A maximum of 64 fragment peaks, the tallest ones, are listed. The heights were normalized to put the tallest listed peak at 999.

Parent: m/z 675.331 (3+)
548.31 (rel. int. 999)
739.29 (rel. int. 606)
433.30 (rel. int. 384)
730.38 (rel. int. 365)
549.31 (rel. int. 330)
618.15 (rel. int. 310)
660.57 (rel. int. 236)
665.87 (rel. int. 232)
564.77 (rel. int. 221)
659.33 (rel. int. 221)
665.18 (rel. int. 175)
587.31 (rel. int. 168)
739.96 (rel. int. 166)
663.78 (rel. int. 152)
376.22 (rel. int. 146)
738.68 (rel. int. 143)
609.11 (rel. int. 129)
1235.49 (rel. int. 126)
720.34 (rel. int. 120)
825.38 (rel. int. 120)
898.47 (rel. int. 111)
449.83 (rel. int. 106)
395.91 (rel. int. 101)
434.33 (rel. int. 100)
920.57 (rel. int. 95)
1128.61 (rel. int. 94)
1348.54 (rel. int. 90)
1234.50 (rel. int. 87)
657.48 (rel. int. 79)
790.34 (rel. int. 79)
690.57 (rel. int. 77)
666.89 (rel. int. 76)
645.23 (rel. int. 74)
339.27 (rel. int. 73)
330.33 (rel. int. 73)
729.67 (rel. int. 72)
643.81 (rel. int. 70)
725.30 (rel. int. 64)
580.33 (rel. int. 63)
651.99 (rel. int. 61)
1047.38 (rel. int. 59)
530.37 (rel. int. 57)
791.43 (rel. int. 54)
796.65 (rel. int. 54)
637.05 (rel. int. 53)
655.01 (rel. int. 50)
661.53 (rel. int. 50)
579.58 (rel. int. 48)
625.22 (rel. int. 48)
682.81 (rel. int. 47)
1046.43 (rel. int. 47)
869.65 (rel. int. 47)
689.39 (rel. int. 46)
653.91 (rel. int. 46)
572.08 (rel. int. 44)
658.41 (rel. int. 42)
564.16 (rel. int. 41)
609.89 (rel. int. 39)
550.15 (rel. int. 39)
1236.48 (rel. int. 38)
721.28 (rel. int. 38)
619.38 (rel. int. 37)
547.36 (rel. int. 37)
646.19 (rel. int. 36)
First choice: GQTC(cam)VVHYTGMLEDGK(tmt)
Estimated probability: 99%
Molecular formula: C83[13C]4H139N22[15N]O28S2
Theoretical neutral mass: 2022.9706 Da
Explained intensity: 50%
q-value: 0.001
From protein: Peptidyl-prolyl cis-trans isomerase FKBP1A (FKBP1A, P62942)
Species: Homo sapiens
Measured neutral mass: 2022.971 Da
What each peak is:
548.31 (rel. int. 999) y3+
739.29 (rel. int. 606) b13++
433.30 (rel. int. 384) y2+
730.38 (rel. int. 365) ?
549.31 (rel. int. 330) y3+ 13C
618.15 (rel. int. 310) b11++
660.57 (rel. int. 236) ?
665.87 (rel. int. 232) ?
564.77 (rel. int. 221) ?
659.33 (rel. int. 221) y4-H2O+
665.18 (rel. int. 175) ?
587.31 (rel. int. 168) ?
739.96 (rel. int. 166) y11++
663.78 (rel. int. 152) ?
376.22 (rel. int. 146) y1+
738.68 (rel. int. 143) ?
609.11 (rel. int. 129) b11-H2O++ or b11-NH3++
1235.49 (rel. int. 126) ?
720.34 (rel. int. 120) ?
825.38 (rel. int. 120) ?
898.47 (rel. int. 111) ?
449.83 (rel. int. 106) ?
395.91 (rel. int. 101) y5++
434.33 (rel. int. 100) y2+ 13C
920.57 (rel. int. 95) ?
1128.61 (rel. int. 94) ?
1348.54 (rel. int. 90) ?
1234.50 (rel. int. 87) b11+
657.48 (rel. int. 79) ?
790.34 (rel. int. 79) y5+
690.57 (rel. int. 77) y10++
666.89 (rel. int. 76) ?
645.23 (rel. int. 74) b6+
339.27 (rel. int. 73) y4++
330.33 (rel. int. 73) ?
729.67 (rel. int. 72) ?
643.81 (rel. int. 70) ?
725.30 (rel. int. 64) ?
580.33 (rel. int. 63) ?
651.99 (rel. int. 61) ?
1047.38 (rel. int. 59) ?
530.37 (rel. int. 57) y3-H2O+
791.43 (rel. int. 54) ?
796.65 (rel. int. 54) ?
637.05 (rel. int. 53) ?
655.01 (rel. int. 50) ?
661.53 (rel. int. 50) ?
579.58 (rel. int. 48) ?
625.22 (rel. int. 48) ?
682.81 (rel. int. 47) ?
1046.43 (rel. int. 47) b9+
869.65 (rel. int. 47) y13++
689.39 (rel. int. 46) ?
653.91 (rel. int. 46) ?
572.08 (rel. int. 44) ?
658.41 (rel. int. 42) ?
564.16 (rel. int. 41) ?
609.89 (rel. int. 39) ?
550.15 (rel. int. 39) ?
1236.48 (rel. int. 38) ?
721.28 (rel. int. 38) ?
619.38 (rel. int. 37) ?
547.36 (rel. int. 37) ?
646.19 (rel. int. 36) b6+ 13C

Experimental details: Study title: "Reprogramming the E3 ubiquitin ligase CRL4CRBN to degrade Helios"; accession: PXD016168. Sample: Homo sapiens. Protease used: trypsin. Which instrument and fragmentation? Orbitrap Fusion Lumos and CID. The fragment scans are low resolution (about ±0.5 m/z).